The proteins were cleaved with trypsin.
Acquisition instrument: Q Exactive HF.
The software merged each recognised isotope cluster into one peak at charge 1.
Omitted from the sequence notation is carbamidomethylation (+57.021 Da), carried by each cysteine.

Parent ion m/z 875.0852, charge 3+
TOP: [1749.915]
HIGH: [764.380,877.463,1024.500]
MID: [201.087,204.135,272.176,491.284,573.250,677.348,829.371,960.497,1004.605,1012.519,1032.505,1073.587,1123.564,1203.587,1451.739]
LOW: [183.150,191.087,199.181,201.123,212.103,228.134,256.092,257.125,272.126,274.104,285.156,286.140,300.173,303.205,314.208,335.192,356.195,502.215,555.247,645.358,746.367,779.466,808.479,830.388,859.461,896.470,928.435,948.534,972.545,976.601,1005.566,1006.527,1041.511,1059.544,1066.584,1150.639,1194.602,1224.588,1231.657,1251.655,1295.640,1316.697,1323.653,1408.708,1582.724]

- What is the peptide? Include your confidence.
  AEASDVANAVIDGTDAVM[+15.9949]LSGETSVGK [almost certain, 99%]

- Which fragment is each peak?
  - 764.380: y8
- 1024.500: y10
- 877.463: y9
- 677.348: y7
- 960.497: y10-CH4SO
- 204.135: y2
- 201.087: b2
- 1123.564: y11
- 1203.587: y25-NH3++
- 829.371: b9
- 573.250: b6
- 491.284: y5
- 928.435: b10
- 1194.602: y12
- 272.126: b3
- 286.140: internal DVA
- 303.205: y3
- 1582.724: y16
- 859.461: y9-H2O
- 746.367: y8-H2O
- 356.195: internal VANA
- 1041.511: b11
- 256.092: internal ASD-H2O
- 555.247: b6-H2O
- 274.104: internal ASD
- 257.125: internal ANA
- 285.156: internal VAN

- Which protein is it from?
  Pyruvate kinase (pyk2, A0ABY3Z8J8), residues 291 to 317.

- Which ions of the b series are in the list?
  b2, b3, b6, b9, b10 and b11.

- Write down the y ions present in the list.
  y2, y3, y5, y7, y8, y9, y10, y11, y12 and y16.